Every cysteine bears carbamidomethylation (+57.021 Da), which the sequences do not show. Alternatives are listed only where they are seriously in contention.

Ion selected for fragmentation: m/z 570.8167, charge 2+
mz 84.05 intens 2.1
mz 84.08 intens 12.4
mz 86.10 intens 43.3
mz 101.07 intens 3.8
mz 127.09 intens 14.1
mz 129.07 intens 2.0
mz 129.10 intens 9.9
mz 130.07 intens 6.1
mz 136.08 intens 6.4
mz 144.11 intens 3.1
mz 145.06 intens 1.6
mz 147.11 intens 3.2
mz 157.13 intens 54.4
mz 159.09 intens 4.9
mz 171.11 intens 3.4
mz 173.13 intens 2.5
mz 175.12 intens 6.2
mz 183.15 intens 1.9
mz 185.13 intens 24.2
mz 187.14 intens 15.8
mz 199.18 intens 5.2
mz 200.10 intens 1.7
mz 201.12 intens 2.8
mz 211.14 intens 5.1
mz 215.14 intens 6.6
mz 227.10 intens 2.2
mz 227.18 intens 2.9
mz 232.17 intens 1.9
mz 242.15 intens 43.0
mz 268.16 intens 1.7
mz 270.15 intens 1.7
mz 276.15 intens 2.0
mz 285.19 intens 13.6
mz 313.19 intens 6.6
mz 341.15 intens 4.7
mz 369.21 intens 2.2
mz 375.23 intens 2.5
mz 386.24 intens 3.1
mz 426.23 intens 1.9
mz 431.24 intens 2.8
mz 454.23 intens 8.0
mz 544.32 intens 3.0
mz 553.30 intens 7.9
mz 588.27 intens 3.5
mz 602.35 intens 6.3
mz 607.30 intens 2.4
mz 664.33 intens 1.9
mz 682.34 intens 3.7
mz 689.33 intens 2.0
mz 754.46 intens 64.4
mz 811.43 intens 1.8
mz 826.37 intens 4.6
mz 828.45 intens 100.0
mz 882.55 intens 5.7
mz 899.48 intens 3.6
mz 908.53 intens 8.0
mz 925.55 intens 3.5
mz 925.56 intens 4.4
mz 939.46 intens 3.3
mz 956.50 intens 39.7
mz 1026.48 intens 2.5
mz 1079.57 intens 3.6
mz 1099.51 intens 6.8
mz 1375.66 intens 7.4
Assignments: 84.05 -> Imm-E-H2O | 84.08 -> Imm-K-NH3 | 86.10 -> Imm-L/I | 101.07 -> internal-GA-CO | 129.07 -> internal-GA | 129.10 -> y1-H2O | 147.11 -> y1 | 157.13 -> a2 | 171.11 -> internal-LG | 185.13 -> b2 | 227.10 -> internal-PE | 242.15 -> b3 | 276.15 -> y2 | 285.19 -> a4 | 313.19 -> b4 | 341.15 -> internal-PEN | 375.23 -> y3 | 454.23 -> internal-PENL | 553.30 -> internal-PENLV | 602.35 -> y5 | 682.34 -> internal-PENLVE | 811.43 -> y7-NH3 | 828.45 -> y7 | 899.48 -> y8 | 956.50 -> y9
Rank 1: ALGAPENLVEK - confident, 99%
Modified residues: none
Monoisotopic mass: 1139.6186 Da
Error: +0.2 ppm
Backbone bonds with an ion: 7 of 10
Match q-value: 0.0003
From protein: NH(3)-dependent NAD(+) synthetase (nadE, Q9HUP3)
Residues: 205-215
Organism: Pseudomonas aeruginosa
Observed mass: 1139.619 Da

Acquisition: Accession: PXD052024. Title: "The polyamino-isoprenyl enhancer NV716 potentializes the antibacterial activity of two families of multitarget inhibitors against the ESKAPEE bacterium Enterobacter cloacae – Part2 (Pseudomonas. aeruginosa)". The sample analysed here came from Pseudomonas aeruginosa BWHPSA046. The sample: strain: PAO1; material: total cell lysate; extract: streptavidin enrichment of desthiobiotin-clicked proteins. The peptides result from digestion with trypsin. MS instrument: Q Exactive Plus. Fragments with a clear isotope pattern were recalculated as singly charged ions.